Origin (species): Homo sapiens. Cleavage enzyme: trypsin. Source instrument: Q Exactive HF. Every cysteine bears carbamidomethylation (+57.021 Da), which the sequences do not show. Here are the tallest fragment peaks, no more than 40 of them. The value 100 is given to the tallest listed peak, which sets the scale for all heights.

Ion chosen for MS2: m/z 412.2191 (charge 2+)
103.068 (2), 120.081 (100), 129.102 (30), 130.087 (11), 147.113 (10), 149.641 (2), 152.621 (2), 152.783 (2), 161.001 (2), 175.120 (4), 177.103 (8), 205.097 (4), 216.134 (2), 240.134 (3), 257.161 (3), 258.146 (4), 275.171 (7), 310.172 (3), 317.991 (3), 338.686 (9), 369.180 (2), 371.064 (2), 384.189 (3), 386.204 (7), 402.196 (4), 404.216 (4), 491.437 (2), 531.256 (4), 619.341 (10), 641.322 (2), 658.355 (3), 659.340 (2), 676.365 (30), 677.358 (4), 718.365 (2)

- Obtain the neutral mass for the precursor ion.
  The neutral mass is 822.424 Da, from (m/z − 1.00728) × 2.

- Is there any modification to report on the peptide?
  No modification to report.

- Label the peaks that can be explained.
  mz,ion
120.081,F immonium
129.102,y1-H2O
130.087,y1-NH3
147.113,y1
177.103,a2
205.097,b2
216.134,int. SK
257.161,y2-H2O
258.146,y2-NH3
275.171,y2
310.172,y5++
338.686,y6++
386.204,y3-H2O
402.196,int. GSKE
404.216,y3
531.256,b5-H2O
619.341,y5
658.355,y6-H2O
659.340,y6-NH3
676.365,y6

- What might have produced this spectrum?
  1) FGSKEQK 99%

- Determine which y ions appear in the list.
  y1, y2, y3, y5 and y6.

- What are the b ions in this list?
  b2.